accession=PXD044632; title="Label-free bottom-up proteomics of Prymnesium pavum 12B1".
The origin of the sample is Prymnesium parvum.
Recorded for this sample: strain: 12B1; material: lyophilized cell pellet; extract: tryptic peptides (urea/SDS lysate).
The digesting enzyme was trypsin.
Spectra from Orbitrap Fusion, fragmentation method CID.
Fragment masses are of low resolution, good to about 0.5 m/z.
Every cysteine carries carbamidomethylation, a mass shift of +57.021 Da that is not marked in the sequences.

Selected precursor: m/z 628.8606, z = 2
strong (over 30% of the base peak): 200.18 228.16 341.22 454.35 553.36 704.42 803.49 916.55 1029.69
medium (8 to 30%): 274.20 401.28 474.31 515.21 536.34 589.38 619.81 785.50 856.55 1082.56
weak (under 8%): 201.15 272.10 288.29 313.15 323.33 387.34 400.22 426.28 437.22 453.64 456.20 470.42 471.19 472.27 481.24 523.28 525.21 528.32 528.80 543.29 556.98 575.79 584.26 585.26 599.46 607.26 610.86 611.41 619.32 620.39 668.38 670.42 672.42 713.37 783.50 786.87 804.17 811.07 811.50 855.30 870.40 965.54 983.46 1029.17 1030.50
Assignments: y2 274.20; y3 387.34; y4 474.31; y5 589.38; y6 704.42; y7 803.49; y8 916.55; y9 1029.69; y9++ 515.21; b2 228.16; b3 341.22; b4 454.35; b5 553.36; b6 668.38; b7 783.50; b8 870.40; b10 1082.56; y7-H2O 785.50; b3-H2O 323.33; b4-NH3 437.22; b5-NH3 536.34; b9-H2O 965.54; a2 200.18; a3 313.15; a4 426.28; p-H2O++ 619.81; y9 iso1 1030.50
Potential peptides: {"NILLVDDSIVR": "firm, 99%"}
PTMs: none; Chemical formula: C55H97N15O18; Theoretical neutral mass: 1255.7136 Da; Mass error: -5.5 ppm; Backbone bonds with an ion: 9 of 10; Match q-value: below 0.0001; From protein: Amidophosphoribosyltransferase (AB1Y20_022375, A0AB34JIM6); Position in protein: 421-431; Organism: Prymnesium parvum; Observed mass: 1255.707 Da; Residues the ladder does not order: N1-I2